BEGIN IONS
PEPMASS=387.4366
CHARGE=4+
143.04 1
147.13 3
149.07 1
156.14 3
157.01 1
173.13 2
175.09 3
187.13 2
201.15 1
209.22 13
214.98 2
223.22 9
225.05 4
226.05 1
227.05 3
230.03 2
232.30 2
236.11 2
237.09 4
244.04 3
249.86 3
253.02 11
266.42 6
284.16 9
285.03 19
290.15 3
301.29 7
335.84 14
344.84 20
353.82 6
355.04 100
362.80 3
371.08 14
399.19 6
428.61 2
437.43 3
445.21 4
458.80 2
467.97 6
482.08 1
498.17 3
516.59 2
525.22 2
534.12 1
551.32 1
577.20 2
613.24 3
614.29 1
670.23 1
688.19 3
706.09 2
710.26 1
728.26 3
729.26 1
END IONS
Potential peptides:
#1 HVAHSSSLDDVDHK - confident, 99%
Mods: none
Calculated monoisotopic mass: 1545.7172 Da
Precursor mass error: +0.1 ppm
Explained intensity: 27%
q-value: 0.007
From protein: Stromal interaction molecule 1 (STIM1, Q13586)
Taxon: Homo sapiens
Cleavage: one end was not made by the enzyme
Peaks accounted for: {"147.13": "y_1", "209.22": "a_2", "223.22": "b_4^2", "237.09": "b_2", "284.16": "y_2", "290.15": "b_3-H2O", "344.84": "b_7-H2O^2", "353.82": "b_7^2", "399.19": "y_3", "445.21": "b_4", "498.17": "y_4", "613.24": "y_5", "614.29": "y_5 isotope", "728.26": "y_6", "729.26": "y_6 isotope"}

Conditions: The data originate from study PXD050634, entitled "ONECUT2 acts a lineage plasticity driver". The biological source of the sample is Homo sapiens. Protease used: trypsin. Which instrument? Orbitrap Fusion Lumos. Low-resolution MS/MS; allow 0.5 m/z on fragment masses.